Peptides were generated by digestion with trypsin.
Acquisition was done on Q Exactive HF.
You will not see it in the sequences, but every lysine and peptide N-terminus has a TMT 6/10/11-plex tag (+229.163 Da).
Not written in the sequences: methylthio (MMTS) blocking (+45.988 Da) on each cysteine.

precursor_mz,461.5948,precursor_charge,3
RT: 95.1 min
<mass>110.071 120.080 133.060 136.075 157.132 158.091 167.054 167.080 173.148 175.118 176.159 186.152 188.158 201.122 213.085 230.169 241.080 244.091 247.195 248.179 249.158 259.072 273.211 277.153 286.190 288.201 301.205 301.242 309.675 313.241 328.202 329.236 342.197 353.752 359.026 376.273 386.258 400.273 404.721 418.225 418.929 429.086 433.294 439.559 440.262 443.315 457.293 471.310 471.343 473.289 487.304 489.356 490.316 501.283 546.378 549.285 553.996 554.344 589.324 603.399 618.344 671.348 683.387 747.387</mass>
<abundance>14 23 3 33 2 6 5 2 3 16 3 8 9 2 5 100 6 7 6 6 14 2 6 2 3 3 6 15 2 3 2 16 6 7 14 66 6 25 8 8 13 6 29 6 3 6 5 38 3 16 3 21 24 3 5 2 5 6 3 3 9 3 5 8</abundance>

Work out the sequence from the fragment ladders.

The precursor at m/z 461.5948 with charge 3+ has a neutral mass of 1381.763 Da.

b series, read from the N-terminus, starting from a proton (1.007):
b1 329.236: +328.229 = V with the terminal +229.16
b2 400.273: +71.037 = A
b3 471.310: +71.037 = A
b4 618.344: +147.034 = M(+15.99)
b5 747.387: +129.043 = E
From the last b ion to the whole peptide (MH+, less water): 617.37 = a stretch that the mass alone does not identify

Reading, N- to C-terminus: VAAM[Oxidation]E<617.37> (unresolved stretches are given as masses).

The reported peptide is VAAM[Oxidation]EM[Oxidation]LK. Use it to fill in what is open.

617.37 Da is M[Oxidation]LK[TMT6plex], whose residues add up to 617.377.
The whole peptide comes to 1381.771 Da, against 1381.763 measured.

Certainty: 99%
Peaks accounted for: cleaved tag = 230.169, a1+ = 301.242, b1+ = 329.236, y1+ = 376.273, b2+ = 400.273, precursor-CH4SO+++ = 440.262, a3+ = 443.315, b3+ = 471.310, y2-H2O+ = 471.343, y2+ = 489.356, b4-CH4SO+ = 554.344, b4+ = 618.344, b5-CH4SO+ = 683.387, b5+ = 747.387